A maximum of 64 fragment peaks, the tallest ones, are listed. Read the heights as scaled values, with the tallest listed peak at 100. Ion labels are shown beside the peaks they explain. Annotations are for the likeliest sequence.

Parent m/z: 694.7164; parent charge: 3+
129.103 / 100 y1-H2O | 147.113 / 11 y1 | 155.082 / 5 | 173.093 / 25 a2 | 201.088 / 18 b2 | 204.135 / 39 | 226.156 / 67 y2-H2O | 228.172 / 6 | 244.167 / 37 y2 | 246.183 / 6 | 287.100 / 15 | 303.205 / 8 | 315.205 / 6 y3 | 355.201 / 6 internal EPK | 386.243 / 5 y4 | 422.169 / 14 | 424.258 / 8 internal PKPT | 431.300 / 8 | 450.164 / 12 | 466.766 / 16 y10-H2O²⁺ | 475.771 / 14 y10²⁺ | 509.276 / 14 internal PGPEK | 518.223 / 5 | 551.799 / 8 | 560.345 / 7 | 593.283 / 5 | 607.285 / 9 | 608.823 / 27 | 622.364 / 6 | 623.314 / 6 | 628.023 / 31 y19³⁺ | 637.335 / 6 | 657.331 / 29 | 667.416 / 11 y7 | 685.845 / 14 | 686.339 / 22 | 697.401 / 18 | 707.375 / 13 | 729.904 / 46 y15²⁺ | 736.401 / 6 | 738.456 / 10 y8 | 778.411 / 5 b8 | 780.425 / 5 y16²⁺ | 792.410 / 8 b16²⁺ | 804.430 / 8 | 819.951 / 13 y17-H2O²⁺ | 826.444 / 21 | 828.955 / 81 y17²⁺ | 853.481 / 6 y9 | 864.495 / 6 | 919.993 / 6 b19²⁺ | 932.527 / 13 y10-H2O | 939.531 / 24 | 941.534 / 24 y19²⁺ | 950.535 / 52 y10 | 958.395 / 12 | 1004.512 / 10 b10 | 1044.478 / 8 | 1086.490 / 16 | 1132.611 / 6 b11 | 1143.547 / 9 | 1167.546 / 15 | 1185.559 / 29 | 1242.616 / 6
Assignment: AEPKPTPGPEKPDAPAIAAPK [firm, 99%]
Modifications: none
Calculated monoisotopic mass: 2081.1157 Da
Explained intensity: 59%
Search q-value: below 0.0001
Organism: Nitratidesulfovibrio vulgaris

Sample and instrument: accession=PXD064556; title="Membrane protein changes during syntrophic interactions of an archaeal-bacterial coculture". The study's record names Nitratidesulfovibrio vulgaris str. Hildenborough and Methanococcus maripaludis S2. Recorded for this sample: material: whole cells; medium: CCMA medium, anaerobic, 37 °C; time: stationary phase. Proteins were cut into peptides with trypsin. How were the spectra acquired? On Orbitrap Exploris 480, using HCD.